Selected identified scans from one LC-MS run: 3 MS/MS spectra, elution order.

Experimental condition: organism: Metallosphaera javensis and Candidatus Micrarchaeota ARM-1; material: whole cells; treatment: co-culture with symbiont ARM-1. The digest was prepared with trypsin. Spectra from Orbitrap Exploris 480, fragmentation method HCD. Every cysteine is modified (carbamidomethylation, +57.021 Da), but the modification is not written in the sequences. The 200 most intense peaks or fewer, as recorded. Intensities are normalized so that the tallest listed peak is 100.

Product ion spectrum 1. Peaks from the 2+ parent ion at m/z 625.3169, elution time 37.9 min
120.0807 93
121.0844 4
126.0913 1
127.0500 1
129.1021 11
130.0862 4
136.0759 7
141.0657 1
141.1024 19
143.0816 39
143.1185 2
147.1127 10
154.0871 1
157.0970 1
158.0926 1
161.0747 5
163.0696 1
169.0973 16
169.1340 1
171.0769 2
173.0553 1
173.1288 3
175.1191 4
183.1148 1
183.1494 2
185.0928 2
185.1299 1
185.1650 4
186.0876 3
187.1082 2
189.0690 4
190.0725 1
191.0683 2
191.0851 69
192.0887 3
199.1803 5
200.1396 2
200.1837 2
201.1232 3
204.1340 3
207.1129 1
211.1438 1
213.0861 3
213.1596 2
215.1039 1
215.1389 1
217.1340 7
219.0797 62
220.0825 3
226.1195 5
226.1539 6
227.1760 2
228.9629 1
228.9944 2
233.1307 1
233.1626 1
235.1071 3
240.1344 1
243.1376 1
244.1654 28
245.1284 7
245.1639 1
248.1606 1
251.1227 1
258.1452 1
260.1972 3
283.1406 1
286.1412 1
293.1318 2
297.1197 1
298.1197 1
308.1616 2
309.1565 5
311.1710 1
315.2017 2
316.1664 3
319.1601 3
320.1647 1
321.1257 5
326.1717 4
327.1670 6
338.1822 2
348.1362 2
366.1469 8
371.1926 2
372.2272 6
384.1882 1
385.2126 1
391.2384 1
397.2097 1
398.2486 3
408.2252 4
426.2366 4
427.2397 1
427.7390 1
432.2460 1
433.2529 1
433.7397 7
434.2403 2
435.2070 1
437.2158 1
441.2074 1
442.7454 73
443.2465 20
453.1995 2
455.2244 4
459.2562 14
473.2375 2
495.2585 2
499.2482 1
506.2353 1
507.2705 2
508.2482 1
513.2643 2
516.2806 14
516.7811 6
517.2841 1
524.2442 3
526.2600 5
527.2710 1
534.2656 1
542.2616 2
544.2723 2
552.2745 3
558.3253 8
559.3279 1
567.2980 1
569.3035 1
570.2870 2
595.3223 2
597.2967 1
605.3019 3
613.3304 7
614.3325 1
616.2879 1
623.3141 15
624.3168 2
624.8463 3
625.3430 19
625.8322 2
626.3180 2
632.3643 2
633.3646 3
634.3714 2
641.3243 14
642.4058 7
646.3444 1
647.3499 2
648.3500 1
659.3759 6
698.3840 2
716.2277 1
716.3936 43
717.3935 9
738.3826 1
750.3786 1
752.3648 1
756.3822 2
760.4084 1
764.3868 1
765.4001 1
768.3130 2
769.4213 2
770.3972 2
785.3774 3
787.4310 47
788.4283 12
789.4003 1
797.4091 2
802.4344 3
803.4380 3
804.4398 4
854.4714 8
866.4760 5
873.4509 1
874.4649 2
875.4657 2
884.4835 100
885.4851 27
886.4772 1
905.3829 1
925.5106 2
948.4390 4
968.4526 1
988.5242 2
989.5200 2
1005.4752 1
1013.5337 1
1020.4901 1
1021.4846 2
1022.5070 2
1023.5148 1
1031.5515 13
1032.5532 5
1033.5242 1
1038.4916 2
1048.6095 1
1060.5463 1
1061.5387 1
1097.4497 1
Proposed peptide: SMFPAGTVSGAPK
Posterior probability: 0.99
Ion assignments: 120.0807 Imm-F | 121.0844 Imm-F iso1 | 129.1021 y1-H2O | 130.0862 y1-NH3 | 141.1024 int PA-CO | 147.1127 y1 | 169.0973 int PA | 173.1288 int TV-CO | 183.1148 int TV-H2O | 187.1082 int VS | 191.0851 a2 | 192.0887 a2 iso1 | 201.1232 int TV | 217.1340 int FP-CO | 219.0797 b2 | 220.0825 b2 iso1 | 226.1195 int PAG | 226.1539 y2-H2O | 240.1344 int GTV-H2O | 244.1654 y2 | 245.1284 int FP | 258.1452 int GTV | 315.2017 y3 | 316.1664 int FPA | 327.1670 int PAGT | 348.1362 b3-H2O | 366.1469 b3 | 372.2272 y4 | 385.2126 y9-H2O^2+ | 426.2366 int PAGTV | 427.2397 int PAGTV iso1 | 433.7397 y10-H2O^2+ | 434.2403 y10-H2O^2+ iso1 | 442.7454 y10^2+ | 443.2465 y10^2+ iso1 | 459.2562 y5 | 507.2705 y11-H2O^2+ | 513.2643 int PAGTVS | 516.2806 y11^2+ | 516.7811 y11^2+ iso1 | 517.2841 y11^2+ iso2 | 558.3253 y6 | 559.3279 y6 iso1 | 659.3759 y7 | 698.3840 y8-H2O | 716.3936 y8 | 717.3935 y8 iso1 | 769.4213 y9-H2O | 770.3972 y9-NH3 | 787.4310 y9 | 788.4283 y9 iso1 | 866.4760 y10-H2O | 884.4835 y10 | 885.4851 y10 iso1 | 1013.5337 y11-H2O | 1031.5515 y11 | 1032.5532 y11 iso1

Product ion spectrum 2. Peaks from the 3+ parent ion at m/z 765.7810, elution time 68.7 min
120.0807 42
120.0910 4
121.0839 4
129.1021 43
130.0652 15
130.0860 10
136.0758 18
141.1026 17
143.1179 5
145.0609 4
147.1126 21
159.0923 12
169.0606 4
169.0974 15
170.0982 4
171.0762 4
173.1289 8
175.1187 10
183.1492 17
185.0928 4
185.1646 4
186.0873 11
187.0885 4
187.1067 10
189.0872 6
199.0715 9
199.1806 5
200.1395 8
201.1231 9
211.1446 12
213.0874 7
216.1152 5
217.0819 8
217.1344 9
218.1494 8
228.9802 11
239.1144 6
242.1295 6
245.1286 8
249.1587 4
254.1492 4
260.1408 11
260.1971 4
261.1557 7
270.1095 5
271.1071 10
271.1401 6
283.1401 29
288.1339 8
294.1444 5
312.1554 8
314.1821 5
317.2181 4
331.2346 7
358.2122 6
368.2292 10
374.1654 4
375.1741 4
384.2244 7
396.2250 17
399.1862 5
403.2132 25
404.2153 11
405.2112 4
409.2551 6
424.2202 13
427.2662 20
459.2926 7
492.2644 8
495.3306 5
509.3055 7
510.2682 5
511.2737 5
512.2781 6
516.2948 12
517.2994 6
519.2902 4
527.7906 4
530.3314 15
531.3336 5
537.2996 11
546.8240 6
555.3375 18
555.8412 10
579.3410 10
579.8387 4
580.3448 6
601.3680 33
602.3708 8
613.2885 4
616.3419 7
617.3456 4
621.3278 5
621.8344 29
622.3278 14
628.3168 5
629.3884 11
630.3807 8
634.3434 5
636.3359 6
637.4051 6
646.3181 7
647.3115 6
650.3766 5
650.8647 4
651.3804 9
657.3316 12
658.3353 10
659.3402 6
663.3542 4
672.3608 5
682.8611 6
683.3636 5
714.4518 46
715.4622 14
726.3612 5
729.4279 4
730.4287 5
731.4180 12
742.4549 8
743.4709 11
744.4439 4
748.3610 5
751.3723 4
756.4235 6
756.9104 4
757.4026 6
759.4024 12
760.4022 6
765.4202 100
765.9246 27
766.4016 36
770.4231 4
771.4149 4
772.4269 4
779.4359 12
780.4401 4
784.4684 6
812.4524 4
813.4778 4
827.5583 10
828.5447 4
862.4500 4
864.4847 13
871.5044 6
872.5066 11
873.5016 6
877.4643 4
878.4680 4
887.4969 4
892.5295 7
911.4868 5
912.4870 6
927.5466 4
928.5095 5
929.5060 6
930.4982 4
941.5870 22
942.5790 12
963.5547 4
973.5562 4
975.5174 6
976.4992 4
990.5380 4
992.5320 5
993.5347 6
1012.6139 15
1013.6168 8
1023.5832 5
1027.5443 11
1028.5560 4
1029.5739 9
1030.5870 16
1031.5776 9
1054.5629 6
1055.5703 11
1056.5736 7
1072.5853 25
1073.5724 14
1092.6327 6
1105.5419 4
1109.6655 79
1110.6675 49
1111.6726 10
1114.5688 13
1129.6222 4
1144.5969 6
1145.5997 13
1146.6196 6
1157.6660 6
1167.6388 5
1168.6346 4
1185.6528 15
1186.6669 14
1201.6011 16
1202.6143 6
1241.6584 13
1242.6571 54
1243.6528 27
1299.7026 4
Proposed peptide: GQKLPIFSGSGLPANILAAQIAK via the M+1 peak
Posterior probability: 0.99
Ion assignments: 120.0807 Imm-F | 121.0839 Imm-F iso1 | 129.1021 y1-H2O | 130.0860 y1-NH3 | 147.1126 y1 | 169.0606 b2-NH3 | 186.0873 b2 | 200.1395 y2-H2O | 201.1231 y2-NH3 | 218.1494 y2 | 254.1492 b5-NH3^2+ | 271.1401 int AAQ | 283.1401 int PAN | 314.1821 b3 | 331.2346 y3 | 358.2122 int PIF | 384.2244 b7-NH3^2+ | 396.2250 int LPAN | 405.2112 int IFSG | 409.2551 b4-H2O | 427.2662 b4 | 459.2926 y4 | 509.3055 int PANIL | 527.7906 b11-H2O^2+ | 530.3314 y5 | 531.3336 y5 iso1 | 546.8240 y11-NH3^2+ | 555.3375 y11^2+ | 555.8412 y11^2+ iso1 | 580.3448 int PANILA | 601.3680 y6 | 602.3708 y6 iso1 | 637.4051 b6 | 714.4518 y7 | 784.4684 b7 | 871.5044 b8 | 872.5066 b8 iso1 | 941.5870 y9 | 973.5562 b20-H2O^2+ | 1012.6139 y10 | 1013.6168 y10 iso1 | 1030.5870 b21-NH3^2+ | 1054.5629 b11-H2O | 1055.5703 b11-H2O iso1 | 1056.5736 b11-H2O iso2 | 1072.5853 b11 | 1092.6327 y11-NH3 | 1109.6655 y11 | 1110.6675 y11 iso1 | 1111.6726 y11 iso2 | 1157.6660 a12 | 1167.6388 b12-H2O | 1168.6346 b12-H2O iso1 | 1185.6528 b12

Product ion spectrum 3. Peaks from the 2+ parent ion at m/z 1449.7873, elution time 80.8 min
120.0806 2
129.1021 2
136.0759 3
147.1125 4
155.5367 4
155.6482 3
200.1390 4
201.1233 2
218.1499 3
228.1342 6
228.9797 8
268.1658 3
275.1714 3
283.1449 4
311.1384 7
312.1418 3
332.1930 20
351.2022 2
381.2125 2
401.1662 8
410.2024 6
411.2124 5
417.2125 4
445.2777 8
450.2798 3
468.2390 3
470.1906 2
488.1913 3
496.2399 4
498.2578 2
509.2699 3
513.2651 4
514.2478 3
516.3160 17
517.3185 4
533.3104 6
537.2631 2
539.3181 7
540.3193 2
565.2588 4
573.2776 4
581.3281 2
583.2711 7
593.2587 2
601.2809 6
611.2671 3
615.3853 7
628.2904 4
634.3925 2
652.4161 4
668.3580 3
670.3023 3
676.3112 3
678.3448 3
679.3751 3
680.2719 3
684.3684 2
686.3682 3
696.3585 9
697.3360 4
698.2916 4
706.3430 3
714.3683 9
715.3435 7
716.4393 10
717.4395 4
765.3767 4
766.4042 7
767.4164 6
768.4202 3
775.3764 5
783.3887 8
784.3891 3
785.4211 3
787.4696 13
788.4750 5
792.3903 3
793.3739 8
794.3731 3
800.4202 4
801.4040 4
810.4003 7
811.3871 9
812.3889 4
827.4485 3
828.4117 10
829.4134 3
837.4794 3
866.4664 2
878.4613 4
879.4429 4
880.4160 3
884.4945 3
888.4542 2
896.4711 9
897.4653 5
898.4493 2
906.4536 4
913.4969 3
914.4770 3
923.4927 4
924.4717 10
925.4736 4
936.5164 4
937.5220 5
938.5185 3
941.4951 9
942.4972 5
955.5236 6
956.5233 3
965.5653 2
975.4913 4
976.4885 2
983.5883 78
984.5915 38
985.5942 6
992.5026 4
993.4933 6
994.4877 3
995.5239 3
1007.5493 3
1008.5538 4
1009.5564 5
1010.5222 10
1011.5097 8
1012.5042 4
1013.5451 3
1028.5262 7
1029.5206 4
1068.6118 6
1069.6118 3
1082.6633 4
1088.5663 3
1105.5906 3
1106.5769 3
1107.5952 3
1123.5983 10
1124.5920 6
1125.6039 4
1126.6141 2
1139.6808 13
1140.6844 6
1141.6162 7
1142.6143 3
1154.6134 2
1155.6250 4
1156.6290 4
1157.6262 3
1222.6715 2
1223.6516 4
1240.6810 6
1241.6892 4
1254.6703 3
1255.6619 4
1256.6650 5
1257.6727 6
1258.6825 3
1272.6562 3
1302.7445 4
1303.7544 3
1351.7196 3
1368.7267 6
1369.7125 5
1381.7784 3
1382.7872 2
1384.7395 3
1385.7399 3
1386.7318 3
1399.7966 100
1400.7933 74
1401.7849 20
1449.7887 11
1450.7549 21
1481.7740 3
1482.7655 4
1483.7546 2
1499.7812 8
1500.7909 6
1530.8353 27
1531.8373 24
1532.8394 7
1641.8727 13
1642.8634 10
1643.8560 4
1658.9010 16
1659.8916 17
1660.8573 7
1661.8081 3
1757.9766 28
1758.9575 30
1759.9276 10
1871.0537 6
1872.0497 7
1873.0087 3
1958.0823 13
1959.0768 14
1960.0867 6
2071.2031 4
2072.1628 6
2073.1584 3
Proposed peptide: NLN[+0.9840]GLDSLLSIVQMPYGVPVATVAIGGAK
Posterior probability: 0.95
Ion assignments: 129.1021 y1-H2O | 136.0759 Imm-Y | 147.1125 y1 | 200.1390 a2 | 201.1233 y2-NH3 | 218.1499 y2 | 228.1342 b2 | 268.1658 int PVA | 275.1714 y3 | 332.1930 y4 | 401.1662 int N[+0.9840]GLD | 417.2125 int PYGV | 445.2777 y5 | 496.2399 b5-NH3 | 513.2651 b5 | 516.3160 y6 | 517.3185 y6 iso1 | 539.3181 int PVATVA | 540.3193 int PVATVA iso1 | 611.2671 b6-NH3 | 615.3853 y7 | 628.2904 b6 | 698.2916 b7-NH3 | 716.4393 y8 | 717.4395 y8 iso1 | 787.4696 y9 | 788.4750 y9 iso1 | 800.4202 a8 | 810.4003 b8-H2O | 811.3871 b8-NH3 | 812.3889 b8-NH3 iso1 | 828.4117 b8 | 829.4134 b8 iso1 | 913.4969 a9 | 923.4927 b9-H2O | 924.4717 b9-NH3 | 925.4736 b9-NH3 iso1 | 941.4951 b9 | 942.4972 b9 iso1 | 983.5883 y11 | 984.5915 y11 iso1 | 985.5942 y11 iso2 | 1010.5222 b10-H2O | 1011.5097 b10-NH3 | 1012.5042 b10-NH3 iso1 | 1028.5262 b10 | 1029.5206 b10 iso1 | 1082.6633 y12 | 1123.5983 b11-H2O | 1124.5920 b11-H2O iso1 | 1125.6039 b11-H2O iso2 | 1126.6141 b11-H2O iso3 | 1139.6808 y13 | 1140.6844 y13 iso1 | 1141.6162 b11 | 1142.6143 b11 iso1 | 1222.6715 b12-H2O | 1223.6516 b12-NH3 | 1240.6810 b12 | 1241.6892 b12 iso1 | 1302.7445 y14 | 1303.7544 y14 iso1 | 1351.7196 b13-NH3 | 1368.7267 b13 | 1381.7784 y15-H2O | 1382.7872 y15-H2O iso1 | 1399.7966 y15 | 1400.7933 y15 iso1 | 1401.7849 y15 iso2 | 1449.7887 prec^2+ | 1481.7740 b14-H2O | 1482.7655 b14-NH3 | 1499.7812 b14 | 1500.7909 b14 iso1 | 1530.8353 y16 | 1531.8373 y16 iso1 | 1532.8394 y16 iso2 | 1641.8727 y17-NH3 | 1642.8634 y17-NH3 iso1 | 1643.8560 y17-NH3 iso2 | 1658.9010 y17 | 1659.8916 y17 iso1 | 1757.9766 y18 | 1871.0537 y19 | 1872.0497 y19 iso1 | 1958.0823 y20 | 1959.0768 y20 iso1 | 1960.0867 y20 iso2